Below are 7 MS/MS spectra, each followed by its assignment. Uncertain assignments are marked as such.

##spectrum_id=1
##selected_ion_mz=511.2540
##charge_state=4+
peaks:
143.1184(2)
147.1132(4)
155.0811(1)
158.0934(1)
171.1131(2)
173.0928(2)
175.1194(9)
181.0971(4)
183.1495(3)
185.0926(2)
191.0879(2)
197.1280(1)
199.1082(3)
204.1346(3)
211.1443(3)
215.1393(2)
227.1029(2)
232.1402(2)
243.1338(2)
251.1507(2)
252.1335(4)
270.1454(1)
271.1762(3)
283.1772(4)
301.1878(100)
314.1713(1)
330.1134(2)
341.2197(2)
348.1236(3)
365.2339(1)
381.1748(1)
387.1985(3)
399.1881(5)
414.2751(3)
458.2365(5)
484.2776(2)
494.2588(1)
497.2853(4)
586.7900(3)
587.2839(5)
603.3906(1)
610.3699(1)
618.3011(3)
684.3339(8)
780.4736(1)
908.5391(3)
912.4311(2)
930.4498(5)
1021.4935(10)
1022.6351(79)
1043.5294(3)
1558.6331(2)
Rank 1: TEHHLPSQLEVSPEAPDR (fairly high, 90%)
Marked peaks: 158.0934 [y1-17], 175.1194 [y1], 387.1985 [y3], 458.2365 [y4], 586.7900 [b10^2], 587.2839 [y5], 618.3011 [b5], 684.3339 [y6], 912.4311 [b8-18], 930.4498 [b8], 1043.5294 [b9]

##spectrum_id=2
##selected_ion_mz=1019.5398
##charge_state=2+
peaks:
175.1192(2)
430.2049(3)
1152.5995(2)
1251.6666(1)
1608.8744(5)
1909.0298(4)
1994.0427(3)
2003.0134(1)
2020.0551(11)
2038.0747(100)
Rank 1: ESGRPFLVLTNNSIYTAR (fairly high, 90%)
Marked peaks: 175.1192 [y1], 430.2049 [b4], 1152.5995 [y10], 1251.6666 [y11], 1608.8744 [y14], 1909.0298 [y17], 2038.0747 [precursor]

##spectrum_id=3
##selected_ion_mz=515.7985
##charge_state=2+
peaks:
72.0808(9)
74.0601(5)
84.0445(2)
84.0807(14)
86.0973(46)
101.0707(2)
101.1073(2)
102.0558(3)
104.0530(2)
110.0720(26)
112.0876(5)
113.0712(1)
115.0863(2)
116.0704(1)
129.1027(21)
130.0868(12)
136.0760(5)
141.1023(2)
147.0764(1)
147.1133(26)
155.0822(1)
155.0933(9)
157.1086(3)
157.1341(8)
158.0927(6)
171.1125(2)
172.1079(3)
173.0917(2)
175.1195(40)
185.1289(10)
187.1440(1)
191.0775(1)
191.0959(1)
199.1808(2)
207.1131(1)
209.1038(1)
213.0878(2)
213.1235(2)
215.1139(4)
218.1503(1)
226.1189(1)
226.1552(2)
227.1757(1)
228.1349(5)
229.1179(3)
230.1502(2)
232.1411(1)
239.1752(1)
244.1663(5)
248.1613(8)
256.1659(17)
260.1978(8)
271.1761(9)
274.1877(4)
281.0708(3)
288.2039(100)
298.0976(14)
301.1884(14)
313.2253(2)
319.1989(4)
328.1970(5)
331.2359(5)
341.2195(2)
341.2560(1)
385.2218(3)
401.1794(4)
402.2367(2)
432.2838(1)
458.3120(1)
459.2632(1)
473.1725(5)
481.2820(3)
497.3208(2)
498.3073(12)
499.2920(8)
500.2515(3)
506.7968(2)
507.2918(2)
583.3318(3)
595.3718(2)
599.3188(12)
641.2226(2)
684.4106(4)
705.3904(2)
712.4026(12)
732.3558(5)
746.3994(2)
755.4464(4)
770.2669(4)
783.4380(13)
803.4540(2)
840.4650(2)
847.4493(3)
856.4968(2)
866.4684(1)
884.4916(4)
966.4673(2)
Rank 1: REDVVLATK (high, 99%)
Marked peaks: 72.0808 [immonium V], 74.0601 [immonium T], 84.0445 [immonium E-18], 84.0807 [immonium K-17], 86.0973 [immonium L/I], 101.1073 [immonium K], 102.0558 [immonium E], 112.0876 [immonium R-17], 129.1027 [y1-18], 130.0868 [y1-17], 147.1133 [y1], 230.1502 [y2-18], 248.1613 [y2], 301.1884 [y3-18], 319.1989 [y3], 401.1794 [b3], 432.2838 [y4], 500.2515 [b4], 506.7968 [precursor-18^2], 507.2918 [precursor-17^2], 599.3188 [b5], 684.4106 [a6], 712.4026 [b6], 755.4464 [a7], 783.4380 [b7], 856.4968 [a8], 884.4916 [b8]

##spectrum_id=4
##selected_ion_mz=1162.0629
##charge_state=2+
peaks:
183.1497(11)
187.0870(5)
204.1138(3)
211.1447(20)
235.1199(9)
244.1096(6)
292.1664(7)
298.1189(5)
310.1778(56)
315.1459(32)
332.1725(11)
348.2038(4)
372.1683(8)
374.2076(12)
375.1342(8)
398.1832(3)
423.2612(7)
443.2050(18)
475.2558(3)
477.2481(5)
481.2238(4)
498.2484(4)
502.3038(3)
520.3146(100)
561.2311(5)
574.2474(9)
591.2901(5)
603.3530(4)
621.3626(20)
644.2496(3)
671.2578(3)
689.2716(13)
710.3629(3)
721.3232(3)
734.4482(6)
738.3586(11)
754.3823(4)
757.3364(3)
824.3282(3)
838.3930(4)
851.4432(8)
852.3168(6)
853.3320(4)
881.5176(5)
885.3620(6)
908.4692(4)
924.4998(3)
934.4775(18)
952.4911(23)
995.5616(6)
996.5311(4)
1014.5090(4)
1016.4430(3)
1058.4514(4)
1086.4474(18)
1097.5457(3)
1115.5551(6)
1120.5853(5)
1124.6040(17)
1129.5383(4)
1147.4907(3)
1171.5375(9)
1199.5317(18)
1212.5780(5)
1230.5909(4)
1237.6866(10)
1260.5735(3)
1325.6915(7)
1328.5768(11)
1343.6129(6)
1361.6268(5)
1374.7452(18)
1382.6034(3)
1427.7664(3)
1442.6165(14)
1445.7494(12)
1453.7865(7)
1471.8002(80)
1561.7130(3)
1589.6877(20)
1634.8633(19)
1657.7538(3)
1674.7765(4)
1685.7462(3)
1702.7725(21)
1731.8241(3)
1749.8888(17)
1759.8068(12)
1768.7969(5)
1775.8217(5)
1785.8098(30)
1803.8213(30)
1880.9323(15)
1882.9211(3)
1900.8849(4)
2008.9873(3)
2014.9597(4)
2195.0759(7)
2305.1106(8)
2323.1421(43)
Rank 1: AGWQMDYPHIENFLTPLYK (high, 99%)
Marked peaks: 183.1497 [internal PL-28], 211.1447 [internal PL], 235.1199 [internal PH], 244.1096 [internal GW], 292.1664 [y2-18], 310.1778 [y2], 315.1459 [b3], 348.2038 [internal PHI], 372.1683 [internal GWQ], 374.2076 [internal PLY], 375.1342 [internal QMD], 398.1832 [internal YPH], 423.2612 [y3], 443.2050 [b4], 475.2558 [internal TPLY], 477.2481 [internal PHIE], 502.3038 [y4-18], 520.3146 [y4], 574.2474 [b5], 591.2901 [internal PHIEN], 603.3530 [y5-18], 621.3626 [y5], 671.2578 [b6-18], 689.2716 [b6], 734.4482 [y6], 738.3586 [internal PHIENF], 881.5176 [y7], 995.5616 [y8], 1058.4514 [a9], 1086.4474 [b9], 1124.6040 [y9], 1171.5375 [a10], 1199.5317 [b10], 1237.6866 [y10], 1328.5768 [b11], 1374.7452 [y11], 1442.6165 [b12], 1453.7865 [y12-18], 1471.8002 [y12], 1589.6877 [b13], 1634.8633 [y13], 1674.7765 [a14], 1685.7462 [b14-17], 1702.7725 [b14], 1749.8888 [y14], 1775.8217 [a15], 1785.8098 [b15-18], 1803.8213 [b15], 1880.9323 [y15], 1900.8849 [b16], 2008.9873 [y16], 2195.0759 [y17], 2323.1421 [precursor]

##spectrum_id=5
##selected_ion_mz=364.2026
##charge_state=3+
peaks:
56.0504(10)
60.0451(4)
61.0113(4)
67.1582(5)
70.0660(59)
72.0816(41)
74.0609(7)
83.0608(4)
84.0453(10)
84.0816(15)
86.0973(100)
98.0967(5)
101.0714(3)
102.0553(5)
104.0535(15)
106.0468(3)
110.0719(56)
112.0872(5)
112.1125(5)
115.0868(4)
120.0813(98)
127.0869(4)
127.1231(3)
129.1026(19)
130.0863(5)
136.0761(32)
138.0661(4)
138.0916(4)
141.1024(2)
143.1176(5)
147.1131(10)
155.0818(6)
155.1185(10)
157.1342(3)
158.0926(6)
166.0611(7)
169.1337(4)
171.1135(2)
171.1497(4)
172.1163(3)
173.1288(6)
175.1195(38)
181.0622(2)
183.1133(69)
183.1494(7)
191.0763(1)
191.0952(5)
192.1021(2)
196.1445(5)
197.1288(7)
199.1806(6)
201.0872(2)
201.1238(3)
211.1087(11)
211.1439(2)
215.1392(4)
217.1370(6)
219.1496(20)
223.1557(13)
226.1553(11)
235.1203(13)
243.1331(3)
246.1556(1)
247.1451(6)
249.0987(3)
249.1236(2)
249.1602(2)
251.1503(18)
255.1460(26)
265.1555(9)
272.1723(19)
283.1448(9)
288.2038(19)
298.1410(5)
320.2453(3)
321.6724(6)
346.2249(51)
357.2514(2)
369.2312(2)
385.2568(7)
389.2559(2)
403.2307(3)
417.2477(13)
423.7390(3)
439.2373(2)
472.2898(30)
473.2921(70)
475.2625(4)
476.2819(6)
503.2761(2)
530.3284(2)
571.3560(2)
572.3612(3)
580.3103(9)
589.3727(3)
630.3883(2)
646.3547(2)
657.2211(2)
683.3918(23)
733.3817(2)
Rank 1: MLLSDKDIR (medium, 80%)
Marked peaks: 60.0451 [immonium S], 84.0816 [immonium K-17], 86.0973 [immonium L/I], 104.0535 [immonium M], 112.0872 [immonium R-17], 158.0926 [y1-17], 175.1195 [y1], 217.1370 [a2], 288.2038 [y2], 403.2307 [y3], 423.7390 [y7^2], 646.3547 [y5], 733.3817 [y6]

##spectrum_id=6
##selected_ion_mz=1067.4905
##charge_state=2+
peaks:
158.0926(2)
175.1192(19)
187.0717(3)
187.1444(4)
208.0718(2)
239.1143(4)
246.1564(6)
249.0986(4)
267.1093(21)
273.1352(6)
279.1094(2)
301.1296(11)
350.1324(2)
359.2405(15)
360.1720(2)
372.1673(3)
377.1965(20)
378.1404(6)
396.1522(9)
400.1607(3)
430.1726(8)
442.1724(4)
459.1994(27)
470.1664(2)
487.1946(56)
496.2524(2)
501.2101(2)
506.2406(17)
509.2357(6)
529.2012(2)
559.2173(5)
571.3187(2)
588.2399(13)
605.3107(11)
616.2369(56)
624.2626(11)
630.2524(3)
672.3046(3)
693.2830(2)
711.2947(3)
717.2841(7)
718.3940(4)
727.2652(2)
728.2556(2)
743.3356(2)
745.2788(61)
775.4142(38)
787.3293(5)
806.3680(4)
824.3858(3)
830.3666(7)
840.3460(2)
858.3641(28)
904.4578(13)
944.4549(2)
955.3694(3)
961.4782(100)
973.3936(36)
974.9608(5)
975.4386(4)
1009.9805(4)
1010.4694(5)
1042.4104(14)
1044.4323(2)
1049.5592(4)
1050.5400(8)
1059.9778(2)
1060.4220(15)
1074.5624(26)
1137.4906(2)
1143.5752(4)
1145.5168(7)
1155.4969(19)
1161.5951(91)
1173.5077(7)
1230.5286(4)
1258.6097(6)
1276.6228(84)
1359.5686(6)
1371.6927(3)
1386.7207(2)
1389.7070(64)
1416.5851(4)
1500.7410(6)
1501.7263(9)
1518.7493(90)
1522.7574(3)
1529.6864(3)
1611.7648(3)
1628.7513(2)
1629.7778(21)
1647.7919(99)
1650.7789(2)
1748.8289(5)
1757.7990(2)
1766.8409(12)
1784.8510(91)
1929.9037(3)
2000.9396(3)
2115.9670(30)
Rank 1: DAYHEELDSIGEGLVEMAR (high, 99%)
Marked peaks: 158.0926 [y1-17], 175.1192 [y1], 187.0717 [b2], 239.1143 [internal HE-28], 246.1564 [y2], 249.0986 [internal HE-18], 267.1093 [internal HE], 273.1352 [internal YH-28], 301.1296 [internal YH], 350.1324 [b3], 360.1720 [y3-17], 372.1673 [internal AYH], 377.1965 [y3], 378.1404 [internal HEE-18], 396.1522 [internal HEE], 430.1726 [internal YHE], 459.1994 [a4], 487.1946 [b4], 501.2101 [internal AYHE], 506.2406 [y4], 509.2357 [internal HEEL], 559.2173 [internal YHEE], 588.2399 [a5], 605.3107 [y5], 616.2369 [b5], 717.2841 [a6], 718.3940 [y6], 727.2652 [b6-18], 745.2788 [b6], 775.4142 [y7], 830.3666 [a7], 840.3460 [b7-18], 858.3641 [b7], 904.4578 [y8], 944.4549 [y9-17], 961.4782 [y9], 973.3936 [b8], 1009.9805 [y18^2], 1042.4104 [b9-18], 1060.4220 [b9], 1074.5624 [y10], 1143.5752 [y11-18], 1145.5168 [a10], 1155.4969 [b10-18], 1161.5951 [y11], 1173.5077 [b10], 1230.5286 [b11], 1258.6097 [y12-18], 1276.6228 [y12], 1359.5686 [b12], 1371.6927 [y13-18], 1389.7070 [y13], 1416.5851 [b13], 1500.7410 [y14-18], 1501.7263 [y14-17], 1518.7493 [y14], 1529.6864 [b14], 1628.7513 [b15], 1629.7778 [y15-18], 1647.7919 [y15], 1757.7990 [b16], 1766.8409 [y16-18], 1784.8510 [y16], 1929.9037 [y17-18], 2000.9396 [y18-18]

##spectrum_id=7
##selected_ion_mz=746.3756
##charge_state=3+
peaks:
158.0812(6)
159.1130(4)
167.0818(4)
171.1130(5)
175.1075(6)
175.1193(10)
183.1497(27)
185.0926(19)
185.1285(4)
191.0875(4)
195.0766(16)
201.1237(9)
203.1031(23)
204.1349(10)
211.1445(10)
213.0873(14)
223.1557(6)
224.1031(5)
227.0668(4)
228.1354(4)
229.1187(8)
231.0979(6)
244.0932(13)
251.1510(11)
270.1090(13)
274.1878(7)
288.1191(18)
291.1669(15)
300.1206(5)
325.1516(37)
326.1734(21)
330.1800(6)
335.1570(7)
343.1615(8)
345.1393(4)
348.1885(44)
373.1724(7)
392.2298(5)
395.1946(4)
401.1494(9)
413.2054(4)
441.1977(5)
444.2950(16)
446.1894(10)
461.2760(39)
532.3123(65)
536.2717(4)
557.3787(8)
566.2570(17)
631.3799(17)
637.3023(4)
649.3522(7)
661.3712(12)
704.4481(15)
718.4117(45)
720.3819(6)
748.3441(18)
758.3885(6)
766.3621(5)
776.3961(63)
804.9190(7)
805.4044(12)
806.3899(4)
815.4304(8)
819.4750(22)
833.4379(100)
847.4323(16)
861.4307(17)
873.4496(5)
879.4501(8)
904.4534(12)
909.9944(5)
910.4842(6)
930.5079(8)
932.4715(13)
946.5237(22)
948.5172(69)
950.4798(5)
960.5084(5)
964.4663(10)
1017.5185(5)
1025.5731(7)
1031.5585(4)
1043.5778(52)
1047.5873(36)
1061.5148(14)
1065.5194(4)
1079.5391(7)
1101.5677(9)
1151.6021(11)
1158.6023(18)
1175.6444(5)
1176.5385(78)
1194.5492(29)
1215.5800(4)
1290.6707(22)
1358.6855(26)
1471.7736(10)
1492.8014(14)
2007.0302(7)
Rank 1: ETGMPIHIAEDPLDSVALGSGK (high, 99%)
Marked peaks: 171.1130 [internal VA], 183.1497 [internal PI-28], 185.1285 [internal IA], 201.1237 [internal LD-28], 203.1031 [a2], 204.1349 [y2], 211.1445 [internal PI], 213.0873 [b2-18], 223.1557 [internal IH-28], 229.1187 [internal LD], 231.0979 [b2], 251.1510 [internal IH], 270.1090 [b3-18], 288.1191 [b3], 291.1669 [y3], 326.1734 [internal DPL], 330.1800 [y4-18], 348.1885 [y4], 373.1724 [internal DSVA], 401.1494 [b4-18], 413.2054 [internal PLDS], 441.1977 [internal DPLD], 461.2760 [y5], 532.3123 [y6], 631.3799 [y7], 637.3023 [b12-18^2], 661.3712 [internal PIHIAE], 718.4117 [y8], 748.3441 [b7-18], 766.3621 [b7], 804.9190 [y16^2], 815.4304 [y9-18], 833.4379 [y9], 861.4307 [b8-18], 879.4501 [b8], 909.9944 [y18^2], 932.4715 [b9-18], 946.5237 [y10], 950.4798 [b9], 1025.5731 [y11-18], 1043.5778 [y11], 1061.5148 [b10-18], 1158.6023 [y12], 1176.5385 [b11-18], 1194.5492 [b11], 1358.6855 [y14], 1471.7736 [y15], 2007.0302 [y20]

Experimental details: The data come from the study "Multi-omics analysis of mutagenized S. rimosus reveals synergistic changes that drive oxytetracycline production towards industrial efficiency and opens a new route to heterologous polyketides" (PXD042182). The sample under study is from Streptomyces rimosus subsp. rimosus. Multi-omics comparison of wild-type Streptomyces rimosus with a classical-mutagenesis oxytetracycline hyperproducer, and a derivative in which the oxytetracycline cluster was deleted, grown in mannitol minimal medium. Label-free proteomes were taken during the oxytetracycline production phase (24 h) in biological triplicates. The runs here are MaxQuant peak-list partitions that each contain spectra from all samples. Proteolysis: trypsin. What were the spectra measured on? Q Exactive HF. Note that fragments of known charge are reported as if singly charged.